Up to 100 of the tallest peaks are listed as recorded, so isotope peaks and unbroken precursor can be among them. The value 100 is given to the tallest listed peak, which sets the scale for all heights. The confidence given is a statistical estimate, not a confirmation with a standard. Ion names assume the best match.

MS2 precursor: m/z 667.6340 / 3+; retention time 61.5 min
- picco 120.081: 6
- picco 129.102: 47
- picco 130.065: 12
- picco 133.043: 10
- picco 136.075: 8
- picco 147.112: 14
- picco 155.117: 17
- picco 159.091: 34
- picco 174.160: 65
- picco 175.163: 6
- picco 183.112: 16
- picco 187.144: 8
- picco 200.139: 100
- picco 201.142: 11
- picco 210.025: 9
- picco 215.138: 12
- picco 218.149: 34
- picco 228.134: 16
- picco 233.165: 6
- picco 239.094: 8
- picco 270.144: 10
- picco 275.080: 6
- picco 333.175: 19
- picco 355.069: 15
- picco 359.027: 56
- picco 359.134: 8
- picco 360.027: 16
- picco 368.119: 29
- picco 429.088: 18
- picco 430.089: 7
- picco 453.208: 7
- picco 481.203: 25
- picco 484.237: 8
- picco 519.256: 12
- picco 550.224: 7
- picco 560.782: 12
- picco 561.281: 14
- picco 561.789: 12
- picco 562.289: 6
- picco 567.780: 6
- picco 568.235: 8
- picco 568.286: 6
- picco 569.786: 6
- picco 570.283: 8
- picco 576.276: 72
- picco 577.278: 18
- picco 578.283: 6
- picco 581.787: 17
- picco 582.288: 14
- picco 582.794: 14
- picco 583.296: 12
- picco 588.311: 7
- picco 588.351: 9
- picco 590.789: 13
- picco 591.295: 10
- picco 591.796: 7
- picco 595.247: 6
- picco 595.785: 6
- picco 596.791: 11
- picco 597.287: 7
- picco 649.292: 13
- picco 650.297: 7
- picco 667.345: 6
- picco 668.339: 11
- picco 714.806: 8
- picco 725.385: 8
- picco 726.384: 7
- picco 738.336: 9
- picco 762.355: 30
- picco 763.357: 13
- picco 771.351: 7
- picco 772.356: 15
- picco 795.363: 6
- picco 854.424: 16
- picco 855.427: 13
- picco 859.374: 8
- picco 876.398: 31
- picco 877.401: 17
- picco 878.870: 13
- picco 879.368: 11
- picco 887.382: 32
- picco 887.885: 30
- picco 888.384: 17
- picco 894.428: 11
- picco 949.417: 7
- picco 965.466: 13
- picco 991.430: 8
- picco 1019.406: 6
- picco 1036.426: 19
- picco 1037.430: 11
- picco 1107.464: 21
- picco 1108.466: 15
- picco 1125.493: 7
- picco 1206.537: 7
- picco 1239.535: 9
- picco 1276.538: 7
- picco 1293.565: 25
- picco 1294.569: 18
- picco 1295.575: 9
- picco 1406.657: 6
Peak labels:
y1 +K 147.11
y2 +A 218.15
y3 +D 333.18
y4 +W 519.26
y5 +G 576.28
y6 +W 762.36
y7 +N 876.40
y8 +C[+57.0215] 1036.43
y9 +A 1107.46
y10 +V 1206.54
y11 +S 1293.57
y12 +I 1406.66
y13++ +H 772.36
y15++ +N[+0.9840]D 887.38
b2 +NI 228.13
b5 +N[+0.9840]DH 595.25
b7 +IS 795.36
b8 +V 894.43
b9 +A 965.47
b10 +C[+57.0215] 1125.49
b11 +N 1239.54
y1-H2O 129.10
y7-NH3 859.37
y8-NH3 1019.41
y11-NH3 1276.54
y15-NH3++ 878.87
a2 200.14
internal C[+57.0215]N 275.08
internal GWD 359.13
internal N[+0.9840]DH 368.12
internal DHIS 453.21
internal IN[+0.9840]DH 481.20
imm(C(cam)) 133.04
imm(W) 159.09
a2 13C 201.14
y5 13C 577.28
y5 13C2 578.28
y6 13C 763.36
y7 13C 877.40
y15-NH3++ 13C 879.37
y15++ 13C 887.89
y15++ 13C2 888.38
y8 13C 1037.43
y9 13C 1108.47
y11 13C 1294.57
y11 13C2 1295.58
Match: NIN[+0.9840]DHISVAC[+57.0215]NWGWDAK (confidence 95%)
Theoretical neutral mass: 1999.8847 Da | Error: -2.2 ppm | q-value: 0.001 | Protein: Glucan 1,3-beta-glucosidase (XOG1, P29717) | Observed mass: 1999.880 Da

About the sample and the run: The sample is from Candida albicans. Proteomic identification of proteins carried by extracellular vesicles isolated from 48-h biofilms of Candida albicans, used to study the vesicles' roles in caspofungin tolerance, biofilm detachment and proteolytic activity. The deposited run covers vesicles from strain SC5314. Proteolytic enzyme: trypsin. What were the spectra measured on? Q Exactive HF.